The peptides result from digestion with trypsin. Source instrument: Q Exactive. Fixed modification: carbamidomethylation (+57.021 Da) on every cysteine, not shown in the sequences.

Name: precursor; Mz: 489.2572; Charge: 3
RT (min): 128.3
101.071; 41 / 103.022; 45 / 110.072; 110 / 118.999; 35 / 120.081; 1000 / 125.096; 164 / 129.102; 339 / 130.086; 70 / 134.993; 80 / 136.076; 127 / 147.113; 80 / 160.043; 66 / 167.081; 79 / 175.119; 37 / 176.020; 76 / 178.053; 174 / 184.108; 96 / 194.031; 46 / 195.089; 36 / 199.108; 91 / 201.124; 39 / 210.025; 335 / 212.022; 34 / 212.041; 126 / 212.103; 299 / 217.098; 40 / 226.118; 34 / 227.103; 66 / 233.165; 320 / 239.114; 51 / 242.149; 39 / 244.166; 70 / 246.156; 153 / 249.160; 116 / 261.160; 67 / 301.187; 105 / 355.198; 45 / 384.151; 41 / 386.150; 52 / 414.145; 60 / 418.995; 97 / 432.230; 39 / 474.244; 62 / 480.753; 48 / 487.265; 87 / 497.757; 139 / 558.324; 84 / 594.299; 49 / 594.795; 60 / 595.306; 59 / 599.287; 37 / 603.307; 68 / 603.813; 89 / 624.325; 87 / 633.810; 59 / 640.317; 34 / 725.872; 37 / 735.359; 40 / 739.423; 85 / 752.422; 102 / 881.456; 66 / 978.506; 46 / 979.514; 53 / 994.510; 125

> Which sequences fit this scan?
FLPNP[Oxidation]EKHWGPK
Certainty: 90%

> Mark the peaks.
* 110.072 = immonium H
* 120.081 = immonium F
* 129.102 = y1-H2O
* 130.086 = y1-NH3
* 147.113 = y1
* 184.108 = internal-PN-CO
* 212.103 = internal-PN
* 233.165 = a2
* 244.166 = y2
* 261.160 = b2
* 301.187 = y3
* 432.230 = y7-H2O^2
* 487.265 = y4
* 497.757 = y8^2
* 594.299 = y10-H2O^2
* 594.795 = y10-NH3^2
* 603.307 = y10^2
* 603.813 = y10^2+i
* 624.325 = y5
* 752.422 = y6
* 881.456 = y7
* 994.510 = y8